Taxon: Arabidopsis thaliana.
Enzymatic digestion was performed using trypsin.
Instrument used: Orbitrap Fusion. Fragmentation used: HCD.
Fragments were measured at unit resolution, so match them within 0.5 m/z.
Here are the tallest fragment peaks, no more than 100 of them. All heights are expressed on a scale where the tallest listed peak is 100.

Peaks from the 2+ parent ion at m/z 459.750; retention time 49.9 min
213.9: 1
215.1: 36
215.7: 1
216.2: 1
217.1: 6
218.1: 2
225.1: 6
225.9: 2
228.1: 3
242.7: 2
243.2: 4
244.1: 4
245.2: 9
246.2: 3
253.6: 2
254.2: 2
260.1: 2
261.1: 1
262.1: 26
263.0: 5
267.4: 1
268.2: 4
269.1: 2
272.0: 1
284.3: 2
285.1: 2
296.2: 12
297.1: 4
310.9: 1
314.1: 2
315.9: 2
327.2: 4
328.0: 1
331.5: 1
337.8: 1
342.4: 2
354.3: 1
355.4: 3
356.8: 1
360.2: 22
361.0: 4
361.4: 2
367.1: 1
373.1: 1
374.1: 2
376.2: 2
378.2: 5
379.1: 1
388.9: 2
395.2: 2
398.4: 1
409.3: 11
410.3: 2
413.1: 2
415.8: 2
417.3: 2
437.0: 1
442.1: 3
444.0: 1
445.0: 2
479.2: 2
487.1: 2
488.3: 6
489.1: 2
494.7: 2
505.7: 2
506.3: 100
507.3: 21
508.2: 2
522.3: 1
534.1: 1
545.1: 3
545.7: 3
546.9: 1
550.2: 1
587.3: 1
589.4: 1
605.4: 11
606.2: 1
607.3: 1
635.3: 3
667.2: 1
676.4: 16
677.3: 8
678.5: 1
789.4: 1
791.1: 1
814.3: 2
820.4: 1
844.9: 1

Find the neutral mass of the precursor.
917.485 Da, calculated as (m/z − 1.00728) × 2.

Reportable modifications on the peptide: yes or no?
No reportable modification.

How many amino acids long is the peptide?
8 residues long.

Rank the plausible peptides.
{"ELAVPFDK": "99%"}

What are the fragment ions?
y2: 262.1
y3: 409.3
y4: 506.3
y5: 605.4
y6: 676.4
b2: 243.2
y2-H2O: 244.1
y2-NH3: 245.2
y4-H2O: 488.3
b2-H2O: 225.1
b3-H2O: 296.2
a2: 215.1
y3 M+1: 410.3
y4 M+1: 507.3
y5 M+1: 606.2
y6 M+1: 677.3

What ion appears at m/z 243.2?
The m/z 243.2 peak is b2, meaning the first 2 residues (EL), charge 1+.

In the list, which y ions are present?
y2, y3, y4, y5 and y6.

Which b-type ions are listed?
b2.

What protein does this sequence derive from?
ABC transporter G family member 36 (ABCG36, Q9XIE2), residues 496 to 503; the same sequence is also encoded elsewhere (other genes: 1).